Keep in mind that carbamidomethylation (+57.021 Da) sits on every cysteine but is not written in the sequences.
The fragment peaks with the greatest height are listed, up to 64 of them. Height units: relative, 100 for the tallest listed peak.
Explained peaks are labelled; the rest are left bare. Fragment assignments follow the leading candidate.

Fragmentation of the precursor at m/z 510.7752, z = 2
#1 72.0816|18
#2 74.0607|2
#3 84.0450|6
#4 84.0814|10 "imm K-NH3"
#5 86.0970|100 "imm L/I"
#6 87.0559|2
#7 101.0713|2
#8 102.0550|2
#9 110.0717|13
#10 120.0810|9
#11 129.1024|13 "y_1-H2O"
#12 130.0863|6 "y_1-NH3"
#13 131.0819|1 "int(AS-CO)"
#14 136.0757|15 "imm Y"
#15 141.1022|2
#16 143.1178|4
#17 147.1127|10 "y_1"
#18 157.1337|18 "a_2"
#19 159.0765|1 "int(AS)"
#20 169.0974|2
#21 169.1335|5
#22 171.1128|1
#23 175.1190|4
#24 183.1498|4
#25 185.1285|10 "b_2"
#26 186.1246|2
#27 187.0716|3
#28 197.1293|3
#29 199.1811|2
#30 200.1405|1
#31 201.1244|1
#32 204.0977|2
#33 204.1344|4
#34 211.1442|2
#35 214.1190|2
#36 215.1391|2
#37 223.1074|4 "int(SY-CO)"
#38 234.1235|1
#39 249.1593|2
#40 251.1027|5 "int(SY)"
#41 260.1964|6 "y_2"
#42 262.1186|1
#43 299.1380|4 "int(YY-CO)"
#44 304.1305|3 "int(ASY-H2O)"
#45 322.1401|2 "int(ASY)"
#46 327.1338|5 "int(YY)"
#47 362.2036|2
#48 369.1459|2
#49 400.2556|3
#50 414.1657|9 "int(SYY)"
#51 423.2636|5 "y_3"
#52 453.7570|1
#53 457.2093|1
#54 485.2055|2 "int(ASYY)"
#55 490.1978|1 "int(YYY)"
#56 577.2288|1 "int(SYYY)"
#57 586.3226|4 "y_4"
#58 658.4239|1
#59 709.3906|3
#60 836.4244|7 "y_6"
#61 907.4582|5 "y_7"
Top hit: IASYYYLK, probability 99%
Modified residues: none; Theoretical neutral mass: 1019.5328 Da; Cleavages seen: 6 of 7; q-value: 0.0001; From protein: Activating signal cointegrator 1 complex subunit 3 (ASCC3, Q8N3C0); Position in protein: 1818-1825

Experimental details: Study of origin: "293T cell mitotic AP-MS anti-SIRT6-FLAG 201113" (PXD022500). Derived from Homo sapiens. Sample details: strain: HEK293T; material: cells; treatment: paclitaxel (mitotic arrest); time: mitosis; medium: DMEM with 10% fetal bovine serum; extract: anti-FLAG immunoprecipitation, in-gel digest. Digested with trypsin. Instrument = Q Exactive HF; fragmentation = HCD.